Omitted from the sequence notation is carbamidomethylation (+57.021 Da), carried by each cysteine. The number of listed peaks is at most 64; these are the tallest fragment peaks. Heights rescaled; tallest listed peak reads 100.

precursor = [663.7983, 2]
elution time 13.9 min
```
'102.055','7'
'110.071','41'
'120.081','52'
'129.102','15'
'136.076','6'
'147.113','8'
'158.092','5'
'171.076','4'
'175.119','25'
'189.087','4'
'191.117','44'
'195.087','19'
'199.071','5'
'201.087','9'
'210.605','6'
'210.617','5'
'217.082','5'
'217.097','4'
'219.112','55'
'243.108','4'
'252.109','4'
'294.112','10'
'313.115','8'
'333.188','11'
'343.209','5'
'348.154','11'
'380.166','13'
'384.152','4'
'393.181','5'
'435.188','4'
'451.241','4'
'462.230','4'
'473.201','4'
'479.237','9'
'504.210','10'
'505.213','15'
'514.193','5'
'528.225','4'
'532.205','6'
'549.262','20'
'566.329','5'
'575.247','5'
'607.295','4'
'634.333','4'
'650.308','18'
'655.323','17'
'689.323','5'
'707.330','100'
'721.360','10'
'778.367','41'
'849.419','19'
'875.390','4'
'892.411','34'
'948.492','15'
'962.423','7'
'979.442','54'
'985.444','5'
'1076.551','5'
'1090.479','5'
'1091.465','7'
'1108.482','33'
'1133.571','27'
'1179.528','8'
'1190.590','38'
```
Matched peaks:
- Imm-E, 102.06
- Imm-F, 120.08
- y1-NH3, 158.09
- int. TS-H2O, 171.08
- y1, 175.12
- int. TS, 189.09
- a2, 191.12
- int. ES-H2O, 199.07
- int. AE, 201.09
- int. ES, 217.08
- b2, 219.11
- int. NAG, 243.11
- y3, 333.19
- b3, 348.15
- b4, 435.19
- y4, 462.23
- b5-NH3, 532.21
- y5, 549.26
- y6, 650.31
- y7-H2O, 689.32
- y7, 707.33
- y8, 778.37
- y9-NH3, 875.39
- y9, 892.41
- y10-NH3, 962.42
- y10, 979.44
- y11-H2O, 1090.48
- y11-NH3, 1091.47
- y11, 1108.48
- y12, 1179.53
Shortlist:
1) FAESNAGTSESAR 99%
Chemical formula: C53H83N17O23; Matched intensity: 62%; Cleavages seen: 11 of 12; Source protein: Aminopeptidase (LOC116296265, A0A6P8I5A7); Position in protein: 930-942; Precursor neutral mass: 1325.582 Da; Order not shown by the fragments: S11-A12

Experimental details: The sample under study is from Actinia fragacea. Digestion was done with trypsin. Measured on Q Exactive HF.